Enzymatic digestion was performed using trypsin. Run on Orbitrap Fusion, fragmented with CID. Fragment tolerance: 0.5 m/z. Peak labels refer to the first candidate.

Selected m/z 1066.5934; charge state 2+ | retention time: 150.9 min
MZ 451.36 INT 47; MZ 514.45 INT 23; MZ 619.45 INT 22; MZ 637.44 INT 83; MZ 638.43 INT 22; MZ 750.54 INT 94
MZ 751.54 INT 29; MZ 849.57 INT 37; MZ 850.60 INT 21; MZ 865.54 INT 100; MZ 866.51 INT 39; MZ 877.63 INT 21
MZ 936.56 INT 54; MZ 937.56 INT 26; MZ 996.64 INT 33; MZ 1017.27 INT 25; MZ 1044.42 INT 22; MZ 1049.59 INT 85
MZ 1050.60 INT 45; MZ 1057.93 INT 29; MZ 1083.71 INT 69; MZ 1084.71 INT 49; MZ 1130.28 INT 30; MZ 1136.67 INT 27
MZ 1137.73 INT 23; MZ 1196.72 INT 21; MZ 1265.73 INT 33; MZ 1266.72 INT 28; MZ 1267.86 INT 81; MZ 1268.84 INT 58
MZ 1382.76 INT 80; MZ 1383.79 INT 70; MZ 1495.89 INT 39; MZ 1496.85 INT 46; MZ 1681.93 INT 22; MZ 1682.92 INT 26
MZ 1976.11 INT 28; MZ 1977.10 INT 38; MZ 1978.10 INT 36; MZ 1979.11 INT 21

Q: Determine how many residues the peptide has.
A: Peptide length = 14 residues.

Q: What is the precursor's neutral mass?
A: 2131.172 Da, found by subtracting 1.00728 from the m/z and multiplying the difference by 2.

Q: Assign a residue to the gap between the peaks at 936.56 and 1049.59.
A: Gap: 113.03 | Match: leucine or isoleucine (L/I) | Residue mass: 113.08

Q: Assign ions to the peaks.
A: 451.36 = y1 +K(tmtpro), 637.44 = y3 +GE, 750.54 = y4 +L, 849.57 = y5 +V, 996.64 = y6 +F, 1083.71 = y7 +S, 1196.72 = y8 +I, 1267.86 = y9 +A, 619.45 = b3 +(tmtpro)-SNL, 865.54 = b5 +MD, 936.56 = b6 +A, 1049.59 = b7 +I, 1136.67 = b8 +S, 1495.89 = b11 +FVL, 1681.93 = b13 +GE, 1496.85 = y11-NH3, 1265.73 = b9-H2O, 1382.76 = y10 or b10, 1057.93 = p-H2O²⁺, 638.43 = y3 M+1, 751.54 = y4 M+1, 850.60 = y5 M+1, 866.51 = b5 M+1, 937.56 = b6 M+1, 1050.60 = b7 M+1, 1084.71 = y7 M+1, 1137.73 = b8 M+1, 1268.84 = y9 M+1, 1682.92 = b13 M+1

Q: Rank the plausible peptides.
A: {"(tmtpro)-SNLMDAISFVLGEK(tmtpro)": "very strong"}